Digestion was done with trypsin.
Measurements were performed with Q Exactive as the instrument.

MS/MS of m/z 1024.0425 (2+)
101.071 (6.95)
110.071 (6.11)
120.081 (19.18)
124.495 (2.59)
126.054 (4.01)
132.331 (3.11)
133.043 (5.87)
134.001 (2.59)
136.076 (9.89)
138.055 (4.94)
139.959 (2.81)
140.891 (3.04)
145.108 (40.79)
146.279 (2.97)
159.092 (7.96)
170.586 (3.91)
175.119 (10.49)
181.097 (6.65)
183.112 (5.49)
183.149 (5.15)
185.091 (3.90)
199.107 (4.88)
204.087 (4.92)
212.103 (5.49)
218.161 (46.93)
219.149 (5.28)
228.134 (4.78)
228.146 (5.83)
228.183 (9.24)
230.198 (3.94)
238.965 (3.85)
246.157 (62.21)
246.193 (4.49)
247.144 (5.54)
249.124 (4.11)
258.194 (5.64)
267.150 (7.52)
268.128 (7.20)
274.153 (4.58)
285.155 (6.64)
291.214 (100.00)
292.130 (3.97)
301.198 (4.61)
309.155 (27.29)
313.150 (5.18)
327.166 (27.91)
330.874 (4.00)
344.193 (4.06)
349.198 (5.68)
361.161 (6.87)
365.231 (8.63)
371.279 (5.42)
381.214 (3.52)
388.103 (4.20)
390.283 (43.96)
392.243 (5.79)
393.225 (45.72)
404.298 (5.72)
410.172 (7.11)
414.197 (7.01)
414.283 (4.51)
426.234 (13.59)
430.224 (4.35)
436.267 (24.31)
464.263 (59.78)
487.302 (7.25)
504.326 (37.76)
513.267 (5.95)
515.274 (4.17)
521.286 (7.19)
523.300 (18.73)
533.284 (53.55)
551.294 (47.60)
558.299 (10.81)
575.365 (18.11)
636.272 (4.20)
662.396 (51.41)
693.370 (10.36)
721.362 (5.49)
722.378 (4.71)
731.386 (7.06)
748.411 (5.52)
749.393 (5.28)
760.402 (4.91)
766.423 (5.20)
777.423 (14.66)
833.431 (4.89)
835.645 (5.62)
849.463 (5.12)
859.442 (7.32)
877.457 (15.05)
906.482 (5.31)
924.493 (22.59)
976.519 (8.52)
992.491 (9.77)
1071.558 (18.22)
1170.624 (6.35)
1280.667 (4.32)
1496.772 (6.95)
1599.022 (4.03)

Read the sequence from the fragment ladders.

Converting the precursor at m/z 1024.0425 (2+) to neutral mass gives 2046.070 Da.

For the y series, read from the C-terminus and start from water plus a proton (19.018):
y1 291.214: +272.196 = K(+144.10)
y2 390.283: +99.069 = V
y3 504.326: +114.043 = N
y4 575.365: +71.039 = A
y5 662.396: +87.031 = S
y6 777.423: +115.027 = D
y7 924.493: +147.070 = F
y8 1071.558: +147.065 = F
y9 1170.624: +99.066 = V
y? 1496.772: +326.148 = an open gap
Subtracting the last y ion from MH+: 550.31 = an open gap

Take a proton (1.007) as the start and read the b series from the N-terminus:
b1 246.157: +245.150 = T with the terminal +144.10
b2 393.225: +147.068 = F
b3 464.263: +71.038 = A
b4 551.294: +87.031 = S
b6 749.393: +198.099 = a gap that may be P + T (this step gives no order)
b7 877.457: +128.064 = Q
b8 976.519: +99.062 = V

The steps fix [+144.1021]-TFAS<gap 198.099>QVFFDSANVK[+144.1021], where a mass stands for residues that they leave open.

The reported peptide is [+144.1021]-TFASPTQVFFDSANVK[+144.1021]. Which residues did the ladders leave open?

The gap of 198.099 is PT, calculated 198.100.
The peptide's calculated mass is 2046.067 Da.

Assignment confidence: 0.99
Fragment annotation: 291.214: y1, 390.283: y2, 504.326: y3, 575.365: y4, 662.396: y5, 777.423: y6, 924.493: y7, 1071.558: y8, 1170.624: y9, 1496.772: y12, 246.157: b1, 393.225: b2, 464.263: b3, 551.294: b4, 749.393: b6, 877.457: b7, 976.519: b8, 487.302: y3-NH3, 760.402: y6-NH3, 906.482: y7-H2O, 1280.667: y10-H2O, 533.284: b4-H2O, 731.386: b6-H2O, 859.442: b7-H2O, 218.161: a1, 365.231: a2, 436.267: a3, 523.300: a4, 849.463: a7, 181.097: int(PT-H2O), 185.091: int(SP), 199.107: int(PT), 219.149: int(VF-CO), 228.134: int(QV), 247.144: int(VF), 285.155: int(ANV), 309.155: int(PTQ-H2O), 327.166: int(PTQ), 410.172: int(FFD), 414.197: int(SPTQ), 426.234: int(PTQV), 101.071: imm. Q, 120.081: imm. F, 145.108: whole tag